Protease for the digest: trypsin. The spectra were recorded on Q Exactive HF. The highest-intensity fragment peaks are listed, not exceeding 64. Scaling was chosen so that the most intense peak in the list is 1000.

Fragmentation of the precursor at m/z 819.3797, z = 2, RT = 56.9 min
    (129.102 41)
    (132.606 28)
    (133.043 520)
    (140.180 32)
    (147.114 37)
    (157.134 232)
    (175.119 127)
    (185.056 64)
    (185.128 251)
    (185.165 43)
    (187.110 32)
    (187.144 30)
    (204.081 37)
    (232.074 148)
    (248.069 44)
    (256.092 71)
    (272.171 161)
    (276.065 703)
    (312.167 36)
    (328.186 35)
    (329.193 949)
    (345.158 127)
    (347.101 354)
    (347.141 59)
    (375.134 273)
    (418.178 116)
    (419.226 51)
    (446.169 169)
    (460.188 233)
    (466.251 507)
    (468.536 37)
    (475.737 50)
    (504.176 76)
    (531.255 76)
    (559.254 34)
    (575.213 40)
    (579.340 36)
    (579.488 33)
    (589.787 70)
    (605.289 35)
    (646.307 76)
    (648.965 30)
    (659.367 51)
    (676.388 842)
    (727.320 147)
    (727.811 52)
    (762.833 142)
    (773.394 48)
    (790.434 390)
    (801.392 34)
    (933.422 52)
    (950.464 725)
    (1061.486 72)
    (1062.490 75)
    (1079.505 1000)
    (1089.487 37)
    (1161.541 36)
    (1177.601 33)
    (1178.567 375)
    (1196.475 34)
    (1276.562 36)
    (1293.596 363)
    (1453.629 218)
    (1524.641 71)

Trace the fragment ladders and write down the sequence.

The uncharged mass of the precursor at m/z 819.3797 (2+) is 1636.745 Da.

Series: y; read from: C-terminus; start: water plus a proton (19.018):
y1 175.119: +156.101 = R
y2 272.171: +97.052 = P
y3 329.193: +57.022 = G
y4 466.251: +137.058 = H
y5 579.340: +113.089 = L/I
y6 676.388: +97.048 = P
y7 790.434: +114.046 = N
y8 950.464: +160.030 = C(+57.02)
y9 1079.505: +129.041 = E
y10 1178.567: +99.062 = V
y11 1293.596: +115.029 = D
y12 1453.629: +160.033 = C(+57.02)
Subtracting the last y ion from MH+: 184.12 = a mass that would fit A + L/I

Reading the b ions from the N-terminus, with a proton (1.007) as the start:
b2 185.128: +184.121 = a mass that would fit A + L/I
b3 345.158: +160.030 = C(+57.02)
b4 460.188: +115.030 = D
b5 559.254: +99.066 = V

So far the sequence reads [184.121]C[Carbamidomethyl]DVEC[Carbamidomethyl]NPLHGPR, with masses in place of the unread parts. L stands for leucine or isoleucine, which have the same mass.

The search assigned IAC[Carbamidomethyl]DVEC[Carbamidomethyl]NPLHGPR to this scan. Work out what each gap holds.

184.121: IA, 184.121 by calculation
Whole peptide: calculated 1636.745 Da, measured 1636.745.

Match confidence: 0.99
Ion assignments: 133.043 = C(cam) immonium; 157.134 = a(2); 175.119 = y(1); 185.128 = b(2); 204.081 = internal AC[Carbamidomethyl]-CO; 232.074 = internal AC[Carbamidomethyl]; 248.069 = internal C[Carbamidomethyl]D-CO; 272.171 = y(2); 276.065 = internal C[Carbamidomethyl]D; 312.167 = y(3)-NH3; 329.193 = y(3); 345.158 = b(3); 347.101 = internal AC[Carbamidomethyl]D; 375.134 = internal C[Carbamidomethyl]DV; 446.169 = internal AC[Carbamidomethyl]DV; 460.188 = b(4); 466.251 = y(4); 475.737 = y(8)++; 504.176 = internal C[Carbamidomethyl]DVE; 531.255 = y(9)-H2O++; 559.254 = b(5); 579.340 = y(5); 589.787 = y(10)++; 659.367 = y(6)-NH3; 676.388 = y(6); 727.320 = y(12)++; 762.833 = y(13)++; 773.394 = y(7)-NH3; 790.434 = y(7); 933.422 = y(8)-NH3; 950.464 = y(8); 1061.486 = y(9)-H2O; 1062.490 = y(9)-NH3; 1079.505 = y(9); 1161.541 = y(10)-NH3; 1178.567 = y(10); 1276.562 = y(11)-NH3; 1293.596 = y(11); 1453.629 = y(12)